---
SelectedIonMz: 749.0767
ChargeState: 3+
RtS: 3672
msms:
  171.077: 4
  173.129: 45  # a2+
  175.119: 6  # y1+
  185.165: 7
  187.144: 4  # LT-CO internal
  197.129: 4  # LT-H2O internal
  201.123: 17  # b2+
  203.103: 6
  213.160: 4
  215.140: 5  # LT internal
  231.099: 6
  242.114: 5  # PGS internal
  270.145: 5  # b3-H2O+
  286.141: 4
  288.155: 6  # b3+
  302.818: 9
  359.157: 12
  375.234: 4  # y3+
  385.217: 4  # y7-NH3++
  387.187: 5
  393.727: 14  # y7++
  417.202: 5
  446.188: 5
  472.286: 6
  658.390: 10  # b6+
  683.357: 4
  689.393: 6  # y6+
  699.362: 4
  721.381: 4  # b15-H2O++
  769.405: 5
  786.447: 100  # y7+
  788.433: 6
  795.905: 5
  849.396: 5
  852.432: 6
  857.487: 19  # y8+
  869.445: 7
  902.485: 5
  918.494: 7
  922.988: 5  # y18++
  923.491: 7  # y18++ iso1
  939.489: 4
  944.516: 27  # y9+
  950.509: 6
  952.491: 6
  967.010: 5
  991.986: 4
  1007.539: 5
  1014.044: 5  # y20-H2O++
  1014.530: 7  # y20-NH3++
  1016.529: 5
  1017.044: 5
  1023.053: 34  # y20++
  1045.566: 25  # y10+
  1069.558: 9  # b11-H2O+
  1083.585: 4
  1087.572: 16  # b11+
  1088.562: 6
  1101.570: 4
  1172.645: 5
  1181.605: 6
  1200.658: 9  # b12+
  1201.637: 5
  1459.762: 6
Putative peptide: SISLTRPGSSTLTSAPNSILSR
P(correct): 99%
PTMs: none
Formula: C94H165N29O34
Share of listed intensity explained: 67%
Bonds covered: 12 of 21
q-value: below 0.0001
Protein's organism: Mus musculus
Stretches of unproven order: S1-I2, T5-R6, P7-T11, N17-I19, L20-S21

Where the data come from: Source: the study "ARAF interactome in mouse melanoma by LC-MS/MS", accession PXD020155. The sample was taken from Mus musculus. Sample conditions: strain: NRAS-mutated mouse melanoma cells; material: cultured melanoma cells; medium: HAM F-12 with 10% fetal bovine serum; extract: anti-ARAF immunoprecipitation, on-bead tryptic digest. The digesting enzyme was trypsin. The measurements used Q Exactive HF-X as the mass spectrometer and HCD for fragmentation.